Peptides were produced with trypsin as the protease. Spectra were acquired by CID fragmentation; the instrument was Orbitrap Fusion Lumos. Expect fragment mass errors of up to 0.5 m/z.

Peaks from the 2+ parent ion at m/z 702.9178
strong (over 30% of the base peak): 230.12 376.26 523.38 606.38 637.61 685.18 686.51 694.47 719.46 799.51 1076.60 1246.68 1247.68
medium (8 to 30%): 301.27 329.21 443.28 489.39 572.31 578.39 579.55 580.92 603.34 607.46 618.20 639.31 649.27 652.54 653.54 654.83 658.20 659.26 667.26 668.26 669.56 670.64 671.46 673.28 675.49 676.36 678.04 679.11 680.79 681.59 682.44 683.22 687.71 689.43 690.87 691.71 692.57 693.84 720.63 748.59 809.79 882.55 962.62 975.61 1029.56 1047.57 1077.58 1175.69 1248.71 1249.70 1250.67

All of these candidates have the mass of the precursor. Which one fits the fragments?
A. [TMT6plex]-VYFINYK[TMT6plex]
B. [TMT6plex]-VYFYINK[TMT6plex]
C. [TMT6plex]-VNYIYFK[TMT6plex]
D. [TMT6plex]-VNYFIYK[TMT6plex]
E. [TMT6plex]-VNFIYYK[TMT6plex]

C
Ion matches (b and y): 6 for A, 6 for B, 12 for C, 9 for D and 6 for E.

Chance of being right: 0.99
Assigned peaks: 301.27 a1+; 329.21 b1+; 376.26 y1+; 443.28 b2+; 523.38 y2+; 578.39 a3+; 606.38 b3+; 607.46 b3+ isotope; 686.51 y3+; 687.71 y3+ isotope; 693.84 p-H2O++; 719.46 b4+; 720.63 b4+ isotope; 799.51 y4+; 882.55 b5+; 962.62 y5+; 1029.56 b6+; 1076.60 y6+; 1077.58 y6+ isotope